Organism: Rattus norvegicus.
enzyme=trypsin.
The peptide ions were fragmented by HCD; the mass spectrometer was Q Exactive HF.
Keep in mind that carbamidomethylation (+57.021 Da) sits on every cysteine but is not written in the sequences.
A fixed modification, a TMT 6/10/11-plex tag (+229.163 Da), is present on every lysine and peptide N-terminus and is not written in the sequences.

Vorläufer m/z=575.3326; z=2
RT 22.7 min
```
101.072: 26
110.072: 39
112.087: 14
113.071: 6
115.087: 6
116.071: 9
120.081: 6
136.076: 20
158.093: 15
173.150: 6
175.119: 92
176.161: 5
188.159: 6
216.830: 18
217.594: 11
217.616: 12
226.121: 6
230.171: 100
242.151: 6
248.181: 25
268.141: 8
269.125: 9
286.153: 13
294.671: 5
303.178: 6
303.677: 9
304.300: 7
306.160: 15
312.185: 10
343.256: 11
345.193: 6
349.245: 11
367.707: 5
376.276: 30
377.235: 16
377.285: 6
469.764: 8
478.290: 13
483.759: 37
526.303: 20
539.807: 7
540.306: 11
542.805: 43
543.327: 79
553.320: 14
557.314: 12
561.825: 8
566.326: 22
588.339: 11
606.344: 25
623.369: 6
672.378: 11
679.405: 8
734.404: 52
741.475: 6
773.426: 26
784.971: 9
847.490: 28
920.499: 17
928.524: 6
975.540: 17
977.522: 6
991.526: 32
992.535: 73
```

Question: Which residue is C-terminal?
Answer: It is arginine (R).

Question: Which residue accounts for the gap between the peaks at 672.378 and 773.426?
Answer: The gap comes to 101.048. The residue that fits is threonine (T), residue mass 101.048.

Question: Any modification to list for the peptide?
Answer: No, there is none to report.

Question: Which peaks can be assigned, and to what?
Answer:
m/z 175.119: y1 +R
m/z 303.178: y2 +Q
m/z 672.378: y5 +QQL
m/z 773.426: y6 +T
m/z 377.235: b1 +F
m/z 478.290: b2 +T
m/z 606.344: b3 +Q
m/z 734.404: b4 +Q
m/z 847.490: b5 +L
m/z 975.540: b6 +Q
m/z 158.093: y1-NH3
m/z 286.153: y2-NH3
m/z 588.339: b3-H2O
m/z 349.245: a1
m/z 566.326: prec-H2O 2+
m/z 101.072: Imm-Q
m/z 112.087: Imm-R-NH3
m/z 120.081: Imm-F
m/z 230.171: tag ion

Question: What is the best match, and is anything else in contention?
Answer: FTQQLQR
Assignment confidence: near certain
Alternatives: n/a

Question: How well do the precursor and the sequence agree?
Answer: theoretical_mz=575.3325; error=+0.1 ppm.

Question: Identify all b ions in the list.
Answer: b1, b2, b3, b4, b5 and b6.